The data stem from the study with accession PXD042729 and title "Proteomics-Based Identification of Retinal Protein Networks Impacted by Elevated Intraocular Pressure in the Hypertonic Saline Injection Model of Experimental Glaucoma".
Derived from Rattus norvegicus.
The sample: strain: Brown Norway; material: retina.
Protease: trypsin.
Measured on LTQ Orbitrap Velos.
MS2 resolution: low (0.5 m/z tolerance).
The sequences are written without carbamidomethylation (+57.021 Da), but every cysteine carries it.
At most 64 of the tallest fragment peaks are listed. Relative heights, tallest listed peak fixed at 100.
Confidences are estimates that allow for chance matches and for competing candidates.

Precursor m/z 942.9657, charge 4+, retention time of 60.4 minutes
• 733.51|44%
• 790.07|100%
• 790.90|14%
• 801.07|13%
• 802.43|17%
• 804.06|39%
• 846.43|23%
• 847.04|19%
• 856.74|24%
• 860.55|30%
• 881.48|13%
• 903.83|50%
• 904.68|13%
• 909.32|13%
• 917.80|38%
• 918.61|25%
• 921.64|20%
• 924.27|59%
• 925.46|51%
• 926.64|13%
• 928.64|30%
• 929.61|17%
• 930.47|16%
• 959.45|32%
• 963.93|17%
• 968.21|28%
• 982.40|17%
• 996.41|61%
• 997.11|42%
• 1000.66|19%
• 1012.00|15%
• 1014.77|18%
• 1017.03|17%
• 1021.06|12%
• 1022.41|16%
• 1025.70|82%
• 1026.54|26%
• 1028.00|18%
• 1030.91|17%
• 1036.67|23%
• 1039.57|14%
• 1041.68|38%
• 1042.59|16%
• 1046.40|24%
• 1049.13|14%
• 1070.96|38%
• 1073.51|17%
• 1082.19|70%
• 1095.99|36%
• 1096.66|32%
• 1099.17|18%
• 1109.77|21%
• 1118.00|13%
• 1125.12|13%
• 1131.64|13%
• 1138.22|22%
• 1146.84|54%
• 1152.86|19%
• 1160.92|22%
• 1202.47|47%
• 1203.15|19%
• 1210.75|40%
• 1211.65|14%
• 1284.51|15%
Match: VFVHGDDLDGFFQEIDENILPADFGGTLPKYDGK (fairly high)
Modified residues: none
Calculated mass: 3767.7995 Da
Error: +9.1 ppm
Share of listed intensity explained: 37%
Protein's organism: Rattus norvegicus
Precursor neutral mass: 3767.834 Da
Order not shown by the fragments: V1-F11, P21-G26, T27-K34
Peak identities:
* 921.64 = y8
* 790.07 = y15^2+
* 903.83 = y17^2+ +NI
* 968.21 = y18^2+ +E
* 1025.70 = y19^2+ +D
* 1082.19 = y20^2+ +I
* 1146.84 = y21^2+ +E
* 1210.75 = y22^2+ +Q
* 1202.47 = b11
* 804.06 = b14^2+ +FQE
* 860.55 = b15^2+ +I
* 982.40 = b17^2+ +DE
* 1039.57 = b18^2+ +N
* 1095.99 = b19^2+ +I
* 1152.86 = b20^2+ +L
* 802.43 = y7-H2O